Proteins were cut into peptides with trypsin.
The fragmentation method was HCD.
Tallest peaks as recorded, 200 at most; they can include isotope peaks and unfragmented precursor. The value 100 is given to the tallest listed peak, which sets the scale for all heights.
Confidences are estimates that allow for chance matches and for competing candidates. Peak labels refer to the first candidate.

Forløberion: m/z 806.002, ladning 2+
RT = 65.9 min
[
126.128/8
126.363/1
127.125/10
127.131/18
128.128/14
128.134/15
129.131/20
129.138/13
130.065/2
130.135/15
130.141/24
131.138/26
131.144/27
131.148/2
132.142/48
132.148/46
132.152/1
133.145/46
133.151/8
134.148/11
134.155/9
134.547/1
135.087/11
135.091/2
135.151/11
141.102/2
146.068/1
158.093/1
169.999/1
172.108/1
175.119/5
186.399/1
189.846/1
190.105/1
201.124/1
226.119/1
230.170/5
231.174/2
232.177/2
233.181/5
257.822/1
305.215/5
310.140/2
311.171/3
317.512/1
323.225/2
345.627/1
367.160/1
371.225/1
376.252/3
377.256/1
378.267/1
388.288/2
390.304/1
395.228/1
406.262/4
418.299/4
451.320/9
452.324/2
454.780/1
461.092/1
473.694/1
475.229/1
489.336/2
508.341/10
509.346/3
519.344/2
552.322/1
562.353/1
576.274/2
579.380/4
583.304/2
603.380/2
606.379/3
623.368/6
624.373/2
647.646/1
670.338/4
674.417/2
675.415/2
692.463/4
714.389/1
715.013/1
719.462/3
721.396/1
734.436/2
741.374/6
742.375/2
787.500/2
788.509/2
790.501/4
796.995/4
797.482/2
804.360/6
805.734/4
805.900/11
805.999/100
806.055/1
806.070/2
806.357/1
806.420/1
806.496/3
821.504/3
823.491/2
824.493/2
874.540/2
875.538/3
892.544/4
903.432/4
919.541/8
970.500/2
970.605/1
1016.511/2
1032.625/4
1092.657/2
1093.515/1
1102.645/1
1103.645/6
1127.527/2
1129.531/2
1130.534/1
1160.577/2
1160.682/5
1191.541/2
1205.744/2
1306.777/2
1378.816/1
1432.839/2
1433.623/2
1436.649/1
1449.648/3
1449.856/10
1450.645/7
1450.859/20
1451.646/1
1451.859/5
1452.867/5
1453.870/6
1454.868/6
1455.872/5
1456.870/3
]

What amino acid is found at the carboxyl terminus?
Lysine, symbol K.

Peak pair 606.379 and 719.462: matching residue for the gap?
That is a gap of 113.083, so it matches leucine or isoleucine (L/I) (residue mass 113.084).

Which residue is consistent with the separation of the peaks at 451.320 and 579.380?
Between the peaks lies a gap of 128.060, matching glutamine (Q), for which the residue mass is 128.059.

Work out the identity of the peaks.
806.00 p++ | 132.14 reporter | 132.15 reporter | 133.15 reporter | 131.14 reporter | 131.14 reporter | 130.14 reporter | 129.13 reporter | 127.13 reporter | 130.14 reporter | 128.13 reporter | 128.13 reporter | 129.14 reporter | 134.15 reporter | 135.15 reporter | 127.13 reporter | 134.16 reporter | 451.32 y1 | 126.13 reporter | 919.54 b6 | 133.15 reporter | 1160.68 b8 | 305.22 tag ion | 790.50 b5 | 1032.63 b7 | 406.26 b1 | 579.38 y2 | 797.00 p-H2O++ | 892.54 y5 | 692.46 y3 | 719.46 b4 | 606.38 b3 | 821.50 y4 | 603.38 y8++ | 519.34 b2 | 1092.66 y7 | 1205.74 y8 | 452.32 y1 isotope | 797.48 p-NH3++ | 131.15 reporter | 874.54 y5-H2O | 132.15 reporter | 562.35 y2-NH3 | 378.27 a1

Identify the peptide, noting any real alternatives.
1. (+304.21)-TLSLAEIQK(+304.21), firm

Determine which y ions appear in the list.
y1, y2, y3, y4, y5, y7 and y8.

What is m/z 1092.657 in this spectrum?
The peak at m/z 1092.657 is the ion y7, which here means the last 7 residues (SLAEIQK), charge 1+.